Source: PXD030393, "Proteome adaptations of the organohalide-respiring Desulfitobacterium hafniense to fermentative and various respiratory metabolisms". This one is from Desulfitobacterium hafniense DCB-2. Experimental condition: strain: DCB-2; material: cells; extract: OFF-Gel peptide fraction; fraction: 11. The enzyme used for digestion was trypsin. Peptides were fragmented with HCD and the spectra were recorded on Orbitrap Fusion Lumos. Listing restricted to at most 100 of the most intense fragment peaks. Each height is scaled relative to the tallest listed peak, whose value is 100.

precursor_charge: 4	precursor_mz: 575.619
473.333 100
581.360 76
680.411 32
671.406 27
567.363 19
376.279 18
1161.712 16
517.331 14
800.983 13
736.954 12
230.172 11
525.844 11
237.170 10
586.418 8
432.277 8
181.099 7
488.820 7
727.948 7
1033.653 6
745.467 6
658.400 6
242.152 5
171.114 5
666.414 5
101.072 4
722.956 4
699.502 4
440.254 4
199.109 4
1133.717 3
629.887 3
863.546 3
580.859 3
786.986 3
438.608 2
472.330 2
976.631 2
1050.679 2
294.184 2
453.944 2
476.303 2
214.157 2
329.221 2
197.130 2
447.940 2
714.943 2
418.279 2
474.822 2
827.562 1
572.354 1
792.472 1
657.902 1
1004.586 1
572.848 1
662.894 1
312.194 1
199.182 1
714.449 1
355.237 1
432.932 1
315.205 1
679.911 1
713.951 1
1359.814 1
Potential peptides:
1. [+229.1629]-K[+229.1629]FELGQPTLQLLPK[+229.1629] | 0.99
Mods: a TMT 6/10/11-plex tag on the N-terminus, a TMT 6/10/11-plex tag on K1 and a TMT 6/10/11-plex tag on K14
Calculated mass: 2298.4284 Da
Share of listed intensity explained: 83%
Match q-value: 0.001
Neutral mass: 2298.447 Da
Order not shown by the fragments: K1-E3
Matched peaks: 101.072 imm(Q); 171.114 int. LG; 181.099 int. PT-H2O; 199.109 int. PT; 214.157 int. LQ-CO; 230.172 intact tag; 237.170 y2^2; 242.152 int. LQ; 294.184 int. PTL-H2O; 312.194 int. PTL; 355.237 int. LQL; 376.279 y1; 432.277 b3^2; 440.254 int. QPTL; 473.333 y2; 488.820 b4^2; 517.331 b5^2; 572.354 b6-H2O^2; 572.848 b6-NH3^2; 581.360 b6^2; 586.418 y3; 629.887 b7^2; 671.406 b8-H2O^2; 680.411 b8^2; 699.502 y4; 727.948 b9-H2O^2; 736.954 b9^2; 792.472 b10-NH3^2; 800.983 b10^2; 827.562 y5; 863.546 b3; 976.631 b4; 1033.653 b5; 1133.717 a6; 1161.712 b6; 1359.814 b8